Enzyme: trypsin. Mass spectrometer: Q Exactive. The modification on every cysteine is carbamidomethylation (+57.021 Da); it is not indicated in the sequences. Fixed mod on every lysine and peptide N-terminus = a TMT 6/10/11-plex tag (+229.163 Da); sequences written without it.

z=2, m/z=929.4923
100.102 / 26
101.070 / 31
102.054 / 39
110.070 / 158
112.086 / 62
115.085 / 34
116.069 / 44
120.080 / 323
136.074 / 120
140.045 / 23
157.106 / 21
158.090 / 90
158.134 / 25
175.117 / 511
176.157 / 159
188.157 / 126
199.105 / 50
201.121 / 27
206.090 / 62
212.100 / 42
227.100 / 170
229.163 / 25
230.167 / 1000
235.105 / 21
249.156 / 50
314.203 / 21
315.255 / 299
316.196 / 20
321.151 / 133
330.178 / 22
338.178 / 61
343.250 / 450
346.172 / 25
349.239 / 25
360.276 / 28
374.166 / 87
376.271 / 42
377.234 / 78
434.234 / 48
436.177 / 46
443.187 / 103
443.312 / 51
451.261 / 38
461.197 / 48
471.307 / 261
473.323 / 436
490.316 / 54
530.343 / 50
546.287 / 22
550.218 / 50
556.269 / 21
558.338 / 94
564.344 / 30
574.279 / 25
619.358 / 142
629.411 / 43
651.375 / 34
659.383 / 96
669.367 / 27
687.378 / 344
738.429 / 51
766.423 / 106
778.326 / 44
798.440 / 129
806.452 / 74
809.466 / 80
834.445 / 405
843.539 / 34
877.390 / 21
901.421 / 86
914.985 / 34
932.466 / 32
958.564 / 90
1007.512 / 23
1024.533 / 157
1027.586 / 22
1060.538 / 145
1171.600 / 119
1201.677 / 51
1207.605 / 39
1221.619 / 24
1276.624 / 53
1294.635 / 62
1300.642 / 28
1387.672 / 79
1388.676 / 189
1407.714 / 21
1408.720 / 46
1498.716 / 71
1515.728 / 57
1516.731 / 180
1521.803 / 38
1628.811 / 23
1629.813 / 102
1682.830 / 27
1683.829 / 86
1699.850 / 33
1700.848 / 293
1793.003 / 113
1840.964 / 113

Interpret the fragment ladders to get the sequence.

With m/z 929.4923 and charge 2+, the precursor has a neutral mass of 1856.970 Da.

y-ion series, C-terminus onward, starting at 19.018 (water plus a proton):
y1 175.117: +156.099 = R
y2 338.178: +163.061 = Y
y3 451.261: +113.083 = L/I
y4 564.344: +113.083 = L/I
y5 651.375: +87.031 = S
y6 798.440: +147.065 = F
y8 1024.533: +226.093 = a gap that may be E + P (this step gives no order)
y9 1171.600: +147.067 = F
y10 1300.642: +129.042 = E
y11 1387.672: +87.030 = S
y12 1515.728: +128.056 = Q
Step from the final y ion to the whole peptide (MH+): 342.25 = L/I with the terminal +229.16

b ions in order from the N-terminus, measured from a proton (1.007):
b1 343.250: +342.243 = L/I with the terminal +229.16
b2 471.307: +128.057 = Q
b3 558.338: +87.031 = S
b4 687.378: +129.040 = E
b5 834.445: +147.067 = F
b7 1060.538: +226.093 = a gap that may be E + P (this step gives no order)
b8 1207.605: +147.067 = F
b9 1294.635: +87.030 = S
b10 1407.714: +113.079 = L/I
Step from the final b ion to the whole peptide (MH+ - H2O): 432.25 = an unresolved gap

Combined: LQSEF(226.093 Da)FSLLYR. These steps give only the mass of each gap. Read L as L or I.

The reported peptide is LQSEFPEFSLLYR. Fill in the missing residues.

226.093 Da is PE, whose residues add up to 226.095.
Calculated mass 1856.988 Da; observed 1856.970 Da.

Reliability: almost certain, 99%
Fragment assignments: [(101.070, "immonium Q"), (102.054, "immonium E"), (112.086, "immonium R-NH3"), (120.080, "immonium F"), (136.074, "immonium Y"), (157.106, "y(1)-H2O"), (158.090, "y(1)-NH3"), (175.117, "y(1)"), (199.105, "int(PE-CO)"), (201.121, "int(SL)"), (227.100, "int(PE)"), (230.167, "whole tag"), (235.105, "int(FS)"), (314.203, "int(SLL)"), (315.255, "a(1)"), (321.151, "y(2)-NH3"), (338.178, "y(2)"), (343.250, "b(1)"), (374.166, "int(EFP)"), (434.234, "y(3)-NH3"), (443.312, "a(2)"), (451.261, "y(3)"), (461.197, "int(SEFP)"), (471.307, "b(2)"), (530.343, "a(3)"), (558.338, "b(3)"), (564.344, "y(4)"), (574.279, "int(PEFSL)"), (651.375, "y(5)"), (659.383, "a(4)"), (669.367, "b(4)-H2O"), (687.378, "b(4)"), (798.440, "y(6)"), (806.452, "a(5)"), (834.445, "b(5)"), (1007.512, "y(8)-NH3"), (1024.533, "y(8)"), (1060.538, "b(7)"), (1171.600, "y(9)"), (1207.605, "b(8)"), (1276.624, "b(9)-H2O"), (1294.635, "b(9)"), (1300.642, "y(10)"), (1387.672, "y(11)"), (1407.714, "b(10)"), (1498.716, "y(12)-NH3"), (1515.728, "y(12)")]